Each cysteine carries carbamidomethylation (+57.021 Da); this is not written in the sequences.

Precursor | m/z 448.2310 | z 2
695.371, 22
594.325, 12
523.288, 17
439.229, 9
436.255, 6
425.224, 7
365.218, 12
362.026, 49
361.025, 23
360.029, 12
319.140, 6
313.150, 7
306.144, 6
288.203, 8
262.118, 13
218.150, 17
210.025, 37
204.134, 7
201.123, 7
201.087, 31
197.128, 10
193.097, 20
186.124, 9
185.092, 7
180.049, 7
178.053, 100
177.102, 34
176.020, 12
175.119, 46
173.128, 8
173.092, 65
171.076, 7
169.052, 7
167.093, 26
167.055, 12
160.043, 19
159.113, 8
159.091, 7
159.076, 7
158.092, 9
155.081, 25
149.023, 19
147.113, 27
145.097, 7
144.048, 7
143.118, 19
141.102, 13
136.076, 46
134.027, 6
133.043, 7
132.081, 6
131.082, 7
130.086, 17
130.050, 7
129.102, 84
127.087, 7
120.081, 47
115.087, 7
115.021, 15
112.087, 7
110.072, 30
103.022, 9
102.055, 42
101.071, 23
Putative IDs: {"AETASAFAK": "almost certain"}
Calculated mass: 894.4447 Da
Precursor error: +3.1 ppm
Intensity explained: 34%
Backbone bonds with an ion: 7 of 8
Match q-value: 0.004
Fragment assignments:
* 147.11 = y(1)
* 218.15 = y(2)
* 365.22 = y(3)
* 436.26 = y(4)
* 523.29 = y(5)
* 594.33 = y(6)
* 695.37 = y(7)
* 201.09 = b(2)
* 129.10 = y(1)-18
* 130.09 = y(1)-17
* 201.12 = y(2)-17
* 173.09 = a(2)
* 306.14 = internal-SAF
* 102.06 = Imm-E
* 120.08 = Imm-F

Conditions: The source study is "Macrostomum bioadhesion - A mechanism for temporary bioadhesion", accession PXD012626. The sample comes from Macrostomum lignano. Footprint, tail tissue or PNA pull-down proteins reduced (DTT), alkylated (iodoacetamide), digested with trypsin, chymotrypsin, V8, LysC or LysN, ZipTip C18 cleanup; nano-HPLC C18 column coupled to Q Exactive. Cleavage enzyme: trypsin. Setup: Q Exactive, HCD.